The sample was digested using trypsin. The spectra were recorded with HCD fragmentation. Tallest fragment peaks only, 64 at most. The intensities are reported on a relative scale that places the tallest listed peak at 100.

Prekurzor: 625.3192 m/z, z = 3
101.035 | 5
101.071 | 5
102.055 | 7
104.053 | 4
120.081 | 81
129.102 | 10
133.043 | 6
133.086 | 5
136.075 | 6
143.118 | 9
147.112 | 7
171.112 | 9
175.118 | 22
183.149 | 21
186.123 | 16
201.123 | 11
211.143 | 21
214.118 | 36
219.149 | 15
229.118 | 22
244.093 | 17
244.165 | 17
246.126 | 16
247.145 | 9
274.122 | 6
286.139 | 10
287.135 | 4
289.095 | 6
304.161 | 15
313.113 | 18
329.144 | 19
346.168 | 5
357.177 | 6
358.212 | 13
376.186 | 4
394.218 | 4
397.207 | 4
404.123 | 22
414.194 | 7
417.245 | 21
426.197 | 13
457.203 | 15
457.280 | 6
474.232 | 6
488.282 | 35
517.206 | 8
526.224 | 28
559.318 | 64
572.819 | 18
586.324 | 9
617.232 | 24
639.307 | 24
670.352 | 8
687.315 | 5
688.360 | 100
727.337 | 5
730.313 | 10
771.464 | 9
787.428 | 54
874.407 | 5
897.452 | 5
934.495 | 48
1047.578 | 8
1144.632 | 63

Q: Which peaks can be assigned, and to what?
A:
101.035 → b_1
101.071 → imm. Q
102.055 → imm. E
120.081 → imm. F
133.043 → imm. C(cam)
175.118 → y_1
183.149 → int IP-CO
186.123 → a_2
201.123 → int ID-CO
211.143 → int IP
214.118 → b_2
219.149 → int FV-CO
229.118 → int ID
244.093 → int DQ
246.126 → int C[Carbamidomethyl]I-CO
247.145 → int FV
274.122 → int C[Carbamidomethyl]I
287.135 → y_2-NH3
289.095 → int QC[Carbamidomethyl]
304.161 → y_2
329.144 → b_3
357.177 → int IDQ
358.212 → int PLF
376.186 → int FVE
394.218 → y_7^2
404.123 → int DQC[Carbamidomethyl]
417.245 → y_3
457.203 → b_4
457.280 → int PLFV
488.282 → y_4
517.206 → int IDQC[Carbamidomethyl]
559.318 → y_5
572.819 → y_10^2
586.324 → int PLFVE
617.232 → b_5
670.352 → y_6-H2O
688.360 → y_6
730.313 → b_6
787.428 → y_7
934.495 → y_8
1047.578 → y_9
1144.632 → y_10

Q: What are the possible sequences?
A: [Carbamyl]-GIDQC[Carbamidomethyl]IPLFVEAALER [0.99]

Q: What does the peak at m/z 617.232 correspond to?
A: Assignment for m/z 617.232: b_5, i.e. the first 5 residues (GIDQC), charge 1+.